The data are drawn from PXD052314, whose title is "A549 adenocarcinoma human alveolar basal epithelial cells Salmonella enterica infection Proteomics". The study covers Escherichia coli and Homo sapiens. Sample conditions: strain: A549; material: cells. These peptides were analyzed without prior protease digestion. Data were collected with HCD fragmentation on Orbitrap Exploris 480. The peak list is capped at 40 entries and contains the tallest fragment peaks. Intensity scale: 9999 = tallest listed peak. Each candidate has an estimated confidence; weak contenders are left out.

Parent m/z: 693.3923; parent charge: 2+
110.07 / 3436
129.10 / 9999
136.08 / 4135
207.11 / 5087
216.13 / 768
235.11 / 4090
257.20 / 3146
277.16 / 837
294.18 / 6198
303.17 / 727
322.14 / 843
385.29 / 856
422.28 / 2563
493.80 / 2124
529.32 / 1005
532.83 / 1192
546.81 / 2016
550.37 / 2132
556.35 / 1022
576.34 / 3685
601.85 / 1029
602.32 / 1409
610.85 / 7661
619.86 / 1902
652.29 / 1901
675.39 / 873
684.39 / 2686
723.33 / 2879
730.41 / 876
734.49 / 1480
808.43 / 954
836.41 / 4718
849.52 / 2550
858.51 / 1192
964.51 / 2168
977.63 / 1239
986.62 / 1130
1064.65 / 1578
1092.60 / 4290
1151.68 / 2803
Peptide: YASSKDAIKKKF, very strong
Error: -1.0 ppm
Bonds covered: 9 of 11
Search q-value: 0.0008
Observed mass: 1384.770 Da
Residues the ladder does not order: Y1-A2, S4-K5
What each peak is:
- b11++, 610.85
- y2, 294.18
- a2, 207.11
- b8, 836.41
- b10, 1092.60
- Y immonium, 136.08
- b2, 235.11
- y10++, 576.34
- int. KK, 257.20
- b7, 723.33
- y10, 1151.68
- p-H2O++, 684.39
- y3, 422.28
- y7, 849.52
- b9, 964.51
- y4, 550.37
- b10++, 546.81
- b6, 652.29
- y9, 1064.65
- y6, 734.49
- y9++, 532.83
- b11-H2O++, 601.85
- int. KKK, 385.29
- b3, 322.14
- y2-NH3, 277.16
- int. SK, 216.13
- int. SSK, 303.17